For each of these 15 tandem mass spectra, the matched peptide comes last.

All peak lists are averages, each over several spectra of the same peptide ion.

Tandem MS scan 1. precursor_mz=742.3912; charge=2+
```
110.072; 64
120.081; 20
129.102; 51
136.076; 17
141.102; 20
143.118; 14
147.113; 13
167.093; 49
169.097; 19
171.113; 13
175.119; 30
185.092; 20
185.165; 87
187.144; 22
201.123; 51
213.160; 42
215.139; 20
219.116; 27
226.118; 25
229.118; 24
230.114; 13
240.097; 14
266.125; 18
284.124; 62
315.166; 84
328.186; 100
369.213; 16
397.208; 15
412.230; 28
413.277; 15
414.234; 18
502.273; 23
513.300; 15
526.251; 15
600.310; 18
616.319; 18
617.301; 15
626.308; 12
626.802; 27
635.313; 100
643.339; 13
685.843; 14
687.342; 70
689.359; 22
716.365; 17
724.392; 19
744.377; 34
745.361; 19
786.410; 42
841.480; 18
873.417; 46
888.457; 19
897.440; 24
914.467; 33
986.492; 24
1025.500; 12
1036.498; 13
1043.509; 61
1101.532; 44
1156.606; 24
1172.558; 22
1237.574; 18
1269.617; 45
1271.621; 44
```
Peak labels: 147.113 [y1]; 412.230 [y3]; 600.310 [y5]; 687.342 [y6]; 786.410 [y7]; 914.467 [y8]; 1043.509 [y9]; 1271.621 [y11]; 685.843 [y12++]; 213.160 [b2]; 328.186 [b3]; 129.102 [y1-H2O]; 201.123 [y2-NH3]; 897.440 [y8-NH3]; 1025.500 [y9-H2O]; 185.165 [a2]; 315.166 [int. QVS]; 110.072 [Imm-H]
Rank 1: LVDIEQVSSTH[+57.0215]AK
Match probability: 99%
Elemental formula: C63H106N18O23

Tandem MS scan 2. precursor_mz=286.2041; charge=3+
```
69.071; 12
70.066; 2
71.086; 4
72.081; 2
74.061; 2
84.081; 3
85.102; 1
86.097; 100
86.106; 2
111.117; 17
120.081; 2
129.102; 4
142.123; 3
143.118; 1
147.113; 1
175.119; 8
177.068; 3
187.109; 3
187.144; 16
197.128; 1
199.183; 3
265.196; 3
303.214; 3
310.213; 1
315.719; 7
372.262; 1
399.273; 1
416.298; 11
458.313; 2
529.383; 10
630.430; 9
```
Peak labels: 175.119 [y1]; 303.214 [y2]; 416.298 [y3]; 529.383 [y4]; 265.196 [y4++]; 630.430 [y5]; 315.719 [y5++]; 372.262 [y6++]; 399.273 [y3-NH3]; 310.213 [b3-H2O]; 199.183 [a2]; 74.061 [Imm-T]; 84.081 [Imm-K-NH3]; 86.097 [Imm-L/I]
Rank 1: IITLLKR
Match probability: 99%
Elemental formula: C40H77N11O9

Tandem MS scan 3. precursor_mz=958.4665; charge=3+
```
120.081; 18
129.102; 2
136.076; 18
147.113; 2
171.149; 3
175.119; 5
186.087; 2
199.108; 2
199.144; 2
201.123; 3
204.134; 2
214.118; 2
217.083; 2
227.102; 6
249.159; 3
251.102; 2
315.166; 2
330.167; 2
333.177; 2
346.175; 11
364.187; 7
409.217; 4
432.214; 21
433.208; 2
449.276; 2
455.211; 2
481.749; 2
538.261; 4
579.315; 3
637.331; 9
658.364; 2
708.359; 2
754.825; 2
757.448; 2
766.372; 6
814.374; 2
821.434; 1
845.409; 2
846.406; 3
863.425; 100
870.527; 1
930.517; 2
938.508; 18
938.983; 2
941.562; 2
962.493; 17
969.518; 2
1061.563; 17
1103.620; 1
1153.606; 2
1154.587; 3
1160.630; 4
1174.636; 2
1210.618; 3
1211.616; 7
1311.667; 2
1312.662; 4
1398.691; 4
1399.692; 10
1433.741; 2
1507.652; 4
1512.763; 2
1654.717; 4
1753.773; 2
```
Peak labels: 175.119 [y1]; 409.217 [y3]; 538.261 [y4]; 637.331 [y5]; 766.372 [y6]; 863.425 [y7]; 432.214 [y7++]; 962.493 [y8]; 481.749 [y8++]; 1061.563 [y9]; 1160.630 [y10]; 845.409 [y7-H2O]; 846.406 [y7-NH3]; 171.149 [int. VV-CO]; 186.087 [int. AGG]; 199.108 [int. PE-CO]; 199.144 [int. VV]; 214.118 [int. AAA]; 227.102 [int. PE]; 330.167 [int. DLT]; 455.211 [int. PEVE]; 120.081 [Imm-F]; 136.076 [Imm-Y]
Rank 1: YC[+57.0215]GDLTLAAAIAGGCEFVVVPEVEFSR
Match probability: 90%
Elemental formula: C128H197N31O40S2

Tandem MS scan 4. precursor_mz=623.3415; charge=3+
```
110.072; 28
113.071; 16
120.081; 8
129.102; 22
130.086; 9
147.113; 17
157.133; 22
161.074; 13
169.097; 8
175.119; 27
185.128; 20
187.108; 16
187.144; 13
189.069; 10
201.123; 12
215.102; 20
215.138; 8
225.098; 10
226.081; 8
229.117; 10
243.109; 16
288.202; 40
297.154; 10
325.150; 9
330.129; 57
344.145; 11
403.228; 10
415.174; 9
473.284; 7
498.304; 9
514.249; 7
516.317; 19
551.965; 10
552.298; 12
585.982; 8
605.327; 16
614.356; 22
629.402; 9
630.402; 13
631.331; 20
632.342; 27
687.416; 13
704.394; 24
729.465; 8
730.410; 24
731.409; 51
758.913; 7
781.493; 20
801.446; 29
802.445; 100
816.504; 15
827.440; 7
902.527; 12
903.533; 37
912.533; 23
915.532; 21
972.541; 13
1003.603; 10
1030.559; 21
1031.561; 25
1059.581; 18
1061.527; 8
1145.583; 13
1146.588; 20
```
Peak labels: 147.113 [y1]; 498.304 [y4]; 781.493 [y7]; 912.533 [y8]; 758.913 [y13++]; 827.440 [y14++]; 551.965 [y14+++]; 215.138 [b2]; 129.102 [y1-H2O]; 130.086 [y1-NH3]; 187.144 [a2]; 110.072 [Imm-H]; 120.081 [Imm-F]; 552.298 [y14+++ 13C]
Rank 1: ITHFDDKVMGLIHTIK
Match probability: 90%
Elemental formula: C85H138N22O23S

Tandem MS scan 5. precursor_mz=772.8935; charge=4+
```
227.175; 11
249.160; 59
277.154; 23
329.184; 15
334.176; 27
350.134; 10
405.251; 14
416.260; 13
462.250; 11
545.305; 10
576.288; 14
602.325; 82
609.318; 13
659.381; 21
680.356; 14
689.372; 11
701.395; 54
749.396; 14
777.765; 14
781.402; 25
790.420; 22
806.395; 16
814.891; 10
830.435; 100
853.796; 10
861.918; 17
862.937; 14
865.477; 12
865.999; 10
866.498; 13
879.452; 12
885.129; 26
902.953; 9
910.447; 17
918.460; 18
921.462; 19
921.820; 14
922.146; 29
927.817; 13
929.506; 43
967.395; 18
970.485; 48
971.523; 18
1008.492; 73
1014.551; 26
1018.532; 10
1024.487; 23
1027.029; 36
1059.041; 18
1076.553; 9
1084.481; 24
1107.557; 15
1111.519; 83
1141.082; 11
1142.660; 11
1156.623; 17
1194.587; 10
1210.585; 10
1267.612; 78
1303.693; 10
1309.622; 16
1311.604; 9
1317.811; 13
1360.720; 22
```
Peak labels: 416.260 [y3]; 545.305 [y4]; 602.325 [y5]; 701.395 [y6]; 830.435 [y7]; 929.506 [y8]; 1156.623 [y10]; 1303.693 [y11]; 1360.720 [y12]; 749.396 [y13++]; 902.953 [y16++]; 1059.041 [y20++]; 329.184 [b3]; 1194.587 [b22++]; 1107.557 [y21-H2O++]; 334.176 [int. LGY]
Rank 1: TVQPLM[+15.9949]K[+43.0058]DGAALGYSHGFNIVEVGEQIR
Match probability: 85%
Elemental formula: C135H214N38O43S

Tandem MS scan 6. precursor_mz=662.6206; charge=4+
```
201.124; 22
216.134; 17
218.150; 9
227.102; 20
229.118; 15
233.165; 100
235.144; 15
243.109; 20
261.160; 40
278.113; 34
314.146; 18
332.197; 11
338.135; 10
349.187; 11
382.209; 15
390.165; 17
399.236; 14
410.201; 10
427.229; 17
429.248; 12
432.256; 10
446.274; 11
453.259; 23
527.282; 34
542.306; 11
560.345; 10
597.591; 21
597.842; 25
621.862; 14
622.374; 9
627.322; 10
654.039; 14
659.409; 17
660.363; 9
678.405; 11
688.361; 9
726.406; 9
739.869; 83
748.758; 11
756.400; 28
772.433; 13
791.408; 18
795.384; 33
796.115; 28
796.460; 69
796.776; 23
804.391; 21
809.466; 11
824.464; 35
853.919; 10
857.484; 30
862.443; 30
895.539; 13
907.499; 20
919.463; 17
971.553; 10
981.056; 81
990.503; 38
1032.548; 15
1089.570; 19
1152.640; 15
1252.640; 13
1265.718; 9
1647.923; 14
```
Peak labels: 659.409 [y6]; 796.460 [y7]; 895.539 [y8]; 1152.640 [y10]; 1265.718 [y11]; 726.406 [y12++]; 1647.923 [y14]; 824.464 [y14++]; 654.039 [y17+++]; 597.591 [y22++++]; 261.160 [b2]; 332.197 [b3]; 688.361 [b7]; 971.553 [y17-H2O++]; 233.165 [a2]; 660.363 [a7]; 399.236 [int. VWL]; 597.842 [y22++++ 13C]
Rank 1: LFAAGN[+0.9840]LPSKPVWLEQVHGKDVLK
Match probability: 90%
Elemental formula: C124H195N31O33

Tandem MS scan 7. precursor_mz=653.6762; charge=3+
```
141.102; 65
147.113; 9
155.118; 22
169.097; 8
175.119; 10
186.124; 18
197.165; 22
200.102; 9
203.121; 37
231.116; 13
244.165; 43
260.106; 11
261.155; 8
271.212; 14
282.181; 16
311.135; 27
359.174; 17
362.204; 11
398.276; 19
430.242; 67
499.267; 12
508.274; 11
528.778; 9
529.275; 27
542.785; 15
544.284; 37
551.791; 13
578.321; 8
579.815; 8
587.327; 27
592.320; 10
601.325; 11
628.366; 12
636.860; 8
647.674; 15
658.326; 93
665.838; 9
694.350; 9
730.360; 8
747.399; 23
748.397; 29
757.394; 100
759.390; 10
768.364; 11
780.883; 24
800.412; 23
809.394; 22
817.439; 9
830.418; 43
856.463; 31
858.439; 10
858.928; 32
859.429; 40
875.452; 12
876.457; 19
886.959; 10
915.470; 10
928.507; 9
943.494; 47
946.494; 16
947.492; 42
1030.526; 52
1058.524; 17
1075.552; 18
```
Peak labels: 175.119 [y1]; 430.242 [y4]; 544.284 [y5]; 658.326 [y6]; 757.394 [y7]; 856.463 [y8]; 943.494 [y9]; 1030.526 [y10]; 579.815 [y11++]; 665.838 [y13++]; 730.360 [y14++]; 780.883 [y15++]; 830.418 [y16++]; 886.959 [y17++]; 282.181 [b2-H2O]; 647.674 [p-H2O+++]
Rank 1: K[+58.0055]IVTEGDKSSVVNNPTGR
Match probability: 99%
Elemental formula: C81H139N25O31

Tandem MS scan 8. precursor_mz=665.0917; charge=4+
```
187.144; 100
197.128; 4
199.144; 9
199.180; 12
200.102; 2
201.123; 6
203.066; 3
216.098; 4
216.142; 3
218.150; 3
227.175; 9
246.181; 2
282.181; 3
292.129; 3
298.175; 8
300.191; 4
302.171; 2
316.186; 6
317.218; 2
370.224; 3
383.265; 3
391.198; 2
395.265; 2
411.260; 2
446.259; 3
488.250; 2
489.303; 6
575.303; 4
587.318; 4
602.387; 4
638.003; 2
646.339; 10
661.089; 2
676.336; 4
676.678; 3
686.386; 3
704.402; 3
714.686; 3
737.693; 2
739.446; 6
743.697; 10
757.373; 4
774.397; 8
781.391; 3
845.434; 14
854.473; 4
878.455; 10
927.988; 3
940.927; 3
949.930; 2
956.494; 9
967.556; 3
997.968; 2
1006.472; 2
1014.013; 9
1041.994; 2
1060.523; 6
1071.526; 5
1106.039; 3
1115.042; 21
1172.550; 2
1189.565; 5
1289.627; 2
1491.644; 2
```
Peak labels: 218.150 [y2]; 489.303 [y5]; 602.387 [y6]; 739.446 [y7]; 370.224 [y7++]; 854.473 [y8]; 967.556 [y9]; 878.455 [y16++]; 927.988 [y17++]; 956.494 [y18++]; 638.003 [y18+++]; 1014.013 [y19++]; 1071.526 [y20++]; 714.686 [y20+++]; 1115.042 [y21++]; 743.697 [y21+++]; 781.391 [y22+++]; 316.186 [b3]; 201.123 [y2-NH3]; 1106.039 [y21-H2O++]; 197.128 [b2-H2O]; 298.175 [b3-H2O]; 411.260 [b4-H2O]; 187.144 [a2]; 203.066 [int. SD]; 302.171 [int. TIS]
Rank 1: TLTISDN[+0.9840]GVGMTRDEVIDHLGTIAK
Match probability: 99%
Elemental formula: C112H189N31O41S

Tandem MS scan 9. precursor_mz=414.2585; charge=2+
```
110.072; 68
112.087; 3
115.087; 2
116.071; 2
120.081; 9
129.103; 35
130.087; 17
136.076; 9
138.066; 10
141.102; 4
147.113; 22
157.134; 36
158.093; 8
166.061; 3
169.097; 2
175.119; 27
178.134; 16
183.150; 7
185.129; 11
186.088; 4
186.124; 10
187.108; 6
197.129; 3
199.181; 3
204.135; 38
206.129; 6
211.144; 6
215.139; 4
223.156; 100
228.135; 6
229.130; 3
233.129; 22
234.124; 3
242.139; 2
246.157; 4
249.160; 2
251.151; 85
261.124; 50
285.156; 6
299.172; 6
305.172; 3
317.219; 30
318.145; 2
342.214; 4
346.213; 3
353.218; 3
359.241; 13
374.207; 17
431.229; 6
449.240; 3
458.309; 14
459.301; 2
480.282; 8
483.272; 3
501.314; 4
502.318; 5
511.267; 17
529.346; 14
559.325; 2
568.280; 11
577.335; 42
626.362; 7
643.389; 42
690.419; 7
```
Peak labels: 175.119 [y1]; 246.157 [y2]; 359.241 [y3]; 458.309 [y4]; 529.346 [y5]; 643.389 [y6]; 185.129 [b2]; 299.172 [b3]; 158.093 [y1-NH3]; 229.130 [y2-NH3]; 342.214 [y3-NH3]; 626.362 [y6-NH3]; 157.134 [a2]; 285.156 [int. NAV]; 112.087 [Imm-R-NH3]
Rank 1: ALNAVIAR
Match probability: 99%
Elemental formula: C36H66N12O10

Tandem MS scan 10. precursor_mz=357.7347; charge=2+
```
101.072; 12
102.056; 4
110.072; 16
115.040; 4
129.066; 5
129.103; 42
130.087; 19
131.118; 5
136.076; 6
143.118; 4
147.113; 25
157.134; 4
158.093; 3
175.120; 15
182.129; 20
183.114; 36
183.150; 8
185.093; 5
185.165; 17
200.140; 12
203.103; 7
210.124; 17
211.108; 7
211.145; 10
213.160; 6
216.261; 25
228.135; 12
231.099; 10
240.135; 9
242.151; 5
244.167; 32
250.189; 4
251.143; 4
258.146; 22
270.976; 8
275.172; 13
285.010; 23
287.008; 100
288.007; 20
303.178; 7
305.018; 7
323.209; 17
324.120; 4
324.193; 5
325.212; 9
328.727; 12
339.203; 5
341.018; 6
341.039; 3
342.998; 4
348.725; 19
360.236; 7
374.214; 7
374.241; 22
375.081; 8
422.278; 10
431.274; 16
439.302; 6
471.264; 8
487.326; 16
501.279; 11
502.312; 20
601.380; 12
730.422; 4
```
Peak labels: 175.120 [y1]; 303.178 [y3]; 431.274 [y4]; 502.312 [y5]; 601.380 [y6]; 213.160 [b2]; 158.093 [y1-NH3]; 185.165 [a2]
Rank 1: LVAKGAR
Match probability: 90%
Elemental formula: C31H59N11O8

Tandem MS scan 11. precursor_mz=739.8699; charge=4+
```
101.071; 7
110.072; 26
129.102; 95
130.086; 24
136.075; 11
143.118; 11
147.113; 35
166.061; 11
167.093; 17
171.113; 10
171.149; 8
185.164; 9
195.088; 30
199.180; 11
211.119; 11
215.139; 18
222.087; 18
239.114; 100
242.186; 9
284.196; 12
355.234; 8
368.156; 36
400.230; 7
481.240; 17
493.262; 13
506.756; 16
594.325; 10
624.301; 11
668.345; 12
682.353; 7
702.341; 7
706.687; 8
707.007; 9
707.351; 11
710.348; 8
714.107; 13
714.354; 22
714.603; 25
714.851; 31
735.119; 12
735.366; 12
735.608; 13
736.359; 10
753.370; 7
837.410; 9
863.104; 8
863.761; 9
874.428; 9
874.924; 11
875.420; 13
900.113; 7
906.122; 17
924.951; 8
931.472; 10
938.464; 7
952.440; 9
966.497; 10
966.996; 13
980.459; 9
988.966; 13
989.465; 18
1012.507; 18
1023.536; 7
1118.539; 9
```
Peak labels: 147.113 [y1]; 493.262 [y5]; 624.301 [y6]; 874.924 [y16++]; 707.351 [y19+++]; 714.603 [y25++++]; 239.114 [b2]; 368.156 [b3]; 481.240 [b4]; 594.325 [b5]; 837.410 [b7]; 952.440 [b8]; 129.102 [y1-H2O]; 130.086 [y1-NH3]; 211.119 [a2]; 735.366 [p-H2O++++]; 735.608 [p-NH3++++]; 355.234 [int. ILQ]; 101.071 [Imm-Q]; 110.072 [Imm-H]; 714.851 [y25++++ 13C]; 875.420 [y16++ 13C]
Rank 1: THEILQDDKKCELIVVIDCHMTSSAK
Match probability: 90%
Elemental formula: C125H210N34O42S3

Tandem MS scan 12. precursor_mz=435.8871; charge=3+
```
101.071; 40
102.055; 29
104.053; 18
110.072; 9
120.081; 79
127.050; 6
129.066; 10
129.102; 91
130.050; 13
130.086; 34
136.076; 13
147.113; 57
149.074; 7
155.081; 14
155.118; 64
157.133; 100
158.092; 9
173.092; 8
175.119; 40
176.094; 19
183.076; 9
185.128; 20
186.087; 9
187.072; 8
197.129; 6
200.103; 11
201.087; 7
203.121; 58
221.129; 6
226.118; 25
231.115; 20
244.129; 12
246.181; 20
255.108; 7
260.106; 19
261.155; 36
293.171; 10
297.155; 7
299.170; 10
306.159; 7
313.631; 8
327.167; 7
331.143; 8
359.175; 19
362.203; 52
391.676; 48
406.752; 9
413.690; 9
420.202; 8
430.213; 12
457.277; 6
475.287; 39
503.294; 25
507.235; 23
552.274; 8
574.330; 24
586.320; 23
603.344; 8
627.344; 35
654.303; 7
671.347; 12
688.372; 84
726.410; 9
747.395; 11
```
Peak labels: 147.113 [y1]; 261.155 [y2]; 362.203 [y3]; 475.287 [y4]; 603.344 [y5]; 747.395 [y7]; 231.115 [b2]; 359.175 [b3]; 430.213 [b4]; 129.102 [y1-H2O]; 130.086 [y1-NH3]; 244.129 [y2-NH3]; 173.092 [y3-NH3++]; 457.277 [y4-H2O]; 586.320 [y5-NH3]; 293.171 [y5-H2O++]; 203.121 [a2]; 331.143 [int. MQA]; 101.071 [Imm-Q]; 104.053 [Imm-M]
Rank 1: VMQAQ[+0.9840]GSQLTNK
Match probability: 95%
Elemental formula: C53H92N16O20S

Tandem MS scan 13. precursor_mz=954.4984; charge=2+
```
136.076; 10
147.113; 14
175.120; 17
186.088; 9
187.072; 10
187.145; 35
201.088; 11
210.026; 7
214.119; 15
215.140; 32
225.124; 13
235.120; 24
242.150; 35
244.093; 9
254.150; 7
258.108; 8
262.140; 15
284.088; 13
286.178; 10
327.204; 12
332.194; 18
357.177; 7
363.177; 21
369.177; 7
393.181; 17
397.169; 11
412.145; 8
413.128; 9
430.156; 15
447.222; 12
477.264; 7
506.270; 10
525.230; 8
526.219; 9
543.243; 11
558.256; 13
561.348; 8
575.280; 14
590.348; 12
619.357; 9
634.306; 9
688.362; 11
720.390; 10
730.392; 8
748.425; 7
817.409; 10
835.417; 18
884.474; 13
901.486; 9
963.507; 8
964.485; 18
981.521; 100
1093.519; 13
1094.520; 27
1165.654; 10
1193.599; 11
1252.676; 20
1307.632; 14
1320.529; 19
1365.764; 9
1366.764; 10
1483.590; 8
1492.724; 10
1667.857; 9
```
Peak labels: 147.113 [y1]; 262.140 [y2]; 393.181 [y3]; 506.270 [y4]; 619.357 [y5]; 884.474 [y7]; 981.521 [y8]; 1165.654 [y10]; 1252.676 [y11]; 1365.764 [y12]; 242.150 [b2]; 357.177 [b3]; 543.243 [b5]; 730.392 [y6-NH3]; 963.507 [y8-H2O]; 964.485 [y8-NH3]; 225.124 [b2-NH3]; 397.169 [b4-NH3]; 525.230 [b5-H2O]; 526.219 [b5-NH3]; 363.177 [int. PHQ]; 430.156 [int. QS[+27.9949]GE]; 720.390 [int. PHQLIM]; 1366.764 [y12 13C]
Rank 1: IQS[+27.9949]GELSAIPHQLIMDK
Match probability: 99%
Elemental formula: C83H138N22O27S

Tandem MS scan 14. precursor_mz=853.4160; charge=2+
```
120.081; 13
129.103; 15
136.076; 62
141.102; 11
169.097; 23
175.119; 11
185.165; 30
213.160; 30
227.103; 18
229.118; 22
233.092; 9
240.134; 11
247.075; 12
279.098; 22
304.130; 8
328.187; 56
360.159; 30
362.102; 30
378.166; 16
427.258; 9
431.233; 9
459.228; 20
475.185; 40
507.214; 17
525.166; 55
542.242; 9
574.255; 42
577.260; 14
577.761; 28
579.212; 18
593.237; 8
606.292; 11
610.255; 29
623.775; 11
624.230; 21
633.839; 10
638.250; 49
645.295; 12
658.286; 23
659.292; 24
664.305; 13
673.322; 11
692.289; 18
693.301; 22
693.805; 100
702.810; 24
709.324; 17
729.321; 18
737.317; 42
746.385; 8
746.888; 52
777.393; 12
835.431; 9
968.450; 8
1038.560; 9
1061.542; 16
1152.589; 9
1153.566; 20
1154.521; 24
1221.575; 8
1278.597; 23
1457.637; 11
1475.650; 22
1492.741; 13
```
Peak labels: 175.119 [y1]; 664.305 [y6]; 777.393 [y7]; 1061.542 [y11]; 213.160 [b2]; 328.187 [b3]; 427.258 [b4]; 645.295 [b6]; 185.165 [a2]
Rank 1: VLDVGC[+58.0055]GGGILAESMAR
Match probability: 90%
Elemental formula: C70H120N20O25S2

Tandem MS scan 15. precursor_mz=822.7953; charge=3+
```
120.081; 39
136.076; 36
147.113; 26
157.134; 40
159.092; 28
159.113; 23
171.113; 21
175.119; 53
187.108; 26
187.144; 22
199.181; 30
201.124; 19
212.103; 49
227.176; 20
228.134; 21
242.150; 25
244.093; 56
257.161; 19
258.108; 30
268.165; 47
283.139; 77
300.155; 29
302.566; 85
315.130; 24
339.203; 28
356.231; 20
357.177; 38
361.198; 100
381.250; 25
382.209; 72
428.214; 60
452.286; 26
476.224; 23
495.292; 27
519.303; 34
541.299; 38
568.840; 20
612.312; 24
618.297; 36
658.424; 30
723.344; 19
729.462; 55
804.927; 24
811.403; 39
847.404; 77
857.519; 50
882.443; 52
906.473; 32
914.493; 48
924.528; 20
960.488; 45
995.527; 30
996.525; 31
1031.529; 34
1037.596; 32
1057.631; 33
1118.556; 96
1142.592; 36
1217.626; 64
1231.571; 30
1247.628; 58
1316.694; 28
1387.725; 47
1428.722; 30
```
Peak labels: 175.119 [y1]; 361.198 [y2]; 476.224 [y3]; 618.297 [y5]; 847.404 [y7]; 960.488 [y8]; 1031.529 [y9]; 1118.556 [y10]; 1217.626 [y11]; 1316.694 [y12]; 339.203 [b4]; 452.286 [b5]; 1037.596 [b12]; 258.108 [int. AAD]; 268.165 [int. PAV]; 381.250 [int. PAVI]; 159.092 [Imm-W]
Rank 1: APAVIATGVGSIA[+42.0470]VVSAITQAADWR
Match probability: 99%
Elemental formula: C111H184N30O33

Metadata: Origin (species): Escherichia coli. Method used for fragmentation: HCD.